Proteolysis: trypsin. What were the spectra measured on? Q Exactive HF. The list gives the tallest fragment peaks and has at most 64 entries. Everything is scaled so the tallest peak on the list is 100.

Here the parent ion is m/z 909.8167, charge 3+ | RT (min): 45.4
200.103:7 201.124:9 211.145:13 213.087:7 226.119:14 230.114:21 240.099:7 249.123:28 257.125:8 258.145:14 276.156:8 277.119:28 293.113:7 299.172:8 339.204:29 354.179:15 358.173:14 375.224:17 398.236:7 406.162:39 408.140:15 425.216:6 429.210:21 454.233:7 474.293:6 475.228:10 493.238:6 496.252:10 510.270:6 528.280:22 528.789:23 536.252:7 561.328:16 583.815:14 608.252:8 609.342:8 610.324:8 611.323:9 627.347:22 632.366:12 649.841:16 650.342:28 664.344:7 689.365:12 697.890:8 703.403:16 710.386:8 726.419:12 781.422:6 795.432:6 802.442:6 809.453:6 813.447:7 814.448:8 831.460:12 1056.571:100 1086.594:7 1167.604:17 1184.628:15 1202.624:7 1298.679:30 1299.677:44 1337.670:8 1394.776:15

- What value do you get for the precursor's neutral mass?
  Mass (neutral) 2726.428 Da, computed as (m/z − 1.00728) × 3.

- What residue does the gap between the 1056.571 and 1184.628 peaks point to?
  Between the peaks lies a gap of 128.057, matching glutamine (Q), for which the residue mass is 128.059.

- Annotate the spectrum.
  - y2 +EK, 276.16
- y3 +V, 375.22
- y4 +V, 474.29
- y5 +S, 561.33
- y6 +A, 632.37
- y7 +A, 703.40
- y8 +Q, 831.46
- y10 +PQ, 1056.57
- y10²⁺, 528.79
- y11 +Q, 1184.63
- y13 +PI, 1394.78
- y13²⁺, 697.89
- b2 +TQ, 230.11
- b3 +Q, 358.17
- b4 +A, 429.21
- b5 +V, 528.28
- b6 +V, 627.35
- b7 +V, 726.42
- b8 +S, 813.45
- y2-H2O, 258.15
- y11-NH3, 1167.60
- y11-H2O²⁺, 583.82
- b2-NH3, 213.09
- b5-H2O, 510.27
- b6-H2O, 609.34
- b6-NH3, 610.32
- b8-H2O, 795.43
- QA internal, 200.10
- SL internal, 201.12
- PI internal, 211.15
- QP internal, 226.12
- QQ internal, 257.13
- YE internal, 293.11
- QAV internal, 299.17
- PIQ internal, 339.20
- QPQ internal, 354.18
- YED internal, 408.14
- PQQA internal, 425.22
- DPIQ internal, 454.23
- PQQAA internal, 496.25

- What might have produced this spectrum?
  - TQQAVVVSLYEDPIQPQQAASVVEK [high]

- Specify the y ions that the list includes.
  y2, y3, y4, y5, y6, y7, y8, y10, y11 and y13.

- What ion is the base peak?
  Ion: y10. m/z: 1056.571. Corresponds to the last 10 residues (PQQAASVVEK), charge 1+.

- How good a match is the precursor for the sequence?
  Computed m/z 909.8115, giving +5.7 ppm error.